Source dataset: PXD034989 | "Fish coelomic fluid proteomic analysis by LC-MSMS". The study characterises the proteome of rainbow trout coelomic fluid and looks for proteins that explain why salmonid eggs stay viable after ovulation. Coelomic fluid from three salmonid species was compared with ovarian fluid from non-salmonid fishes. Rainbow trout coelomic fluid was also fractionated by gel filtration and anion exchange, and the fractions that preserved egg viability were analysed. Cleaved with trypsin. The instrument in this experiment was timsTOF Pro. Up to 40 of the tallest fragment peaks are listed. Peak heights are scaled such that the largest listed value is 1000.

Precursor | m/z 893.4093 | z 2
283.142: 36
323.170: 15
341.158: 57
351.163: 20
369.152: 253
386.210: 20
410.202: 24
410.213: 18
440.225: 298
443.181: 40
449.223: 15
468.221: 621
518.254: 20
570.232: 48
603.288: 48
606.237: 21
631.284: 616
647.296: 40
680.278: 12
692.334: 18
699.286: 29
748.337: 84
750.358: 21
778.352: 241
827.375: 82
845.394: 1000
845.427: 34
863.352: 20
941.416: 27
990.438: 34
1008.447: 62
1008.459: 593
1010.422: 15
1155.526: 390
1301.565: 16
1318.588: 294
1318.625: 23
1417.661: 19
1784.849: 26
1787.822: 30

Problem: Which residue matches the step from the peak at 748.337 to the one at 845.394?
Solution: The peaks are 97.057 apart, matching proline (P) with residue mass 97.053.

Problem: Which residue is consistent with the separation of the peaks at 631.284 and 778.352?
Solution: The difference is 147.068, which corresponds to phenylalanine (F), residue mass 147.068.

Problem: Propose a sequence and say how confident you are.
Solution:
#1 [-17.0265]-QAWVYFYPTEDQQK, almost certain

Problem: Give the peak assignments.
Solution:
a3	341.158
b3	369.152
int. VYF	410.202
a4	440.225
b4	468.221
y4	518.254
a5	603.288
b5	631.284
y5	647.296
int. PTEDQQ	699.286
y6	748.337
a6	750.358
b6	778.352
y7	845.394
b7	941.416
y8-H2O	990.438
y8	1008.459
y9	1155.526
y10-NH3	1301.565
y10	1318.588
y11	1417.661

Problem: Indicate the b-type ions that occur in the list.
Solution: b3, b4, b5, b6 and b7.

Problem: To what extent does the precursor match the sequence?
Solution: The error is -0.3 ppm relative to the theoretical m/z of 893.4096.

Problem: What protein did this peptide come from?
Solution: Inter-alpha-trypsin inhibitor heavy chain H3-like (LOC116041553, A0A8C9ZUM7, Sander lucioperca), residues 228 to 241 (shared; other genes: 4).

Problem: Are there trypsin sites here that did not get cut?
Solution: No missed cleavages.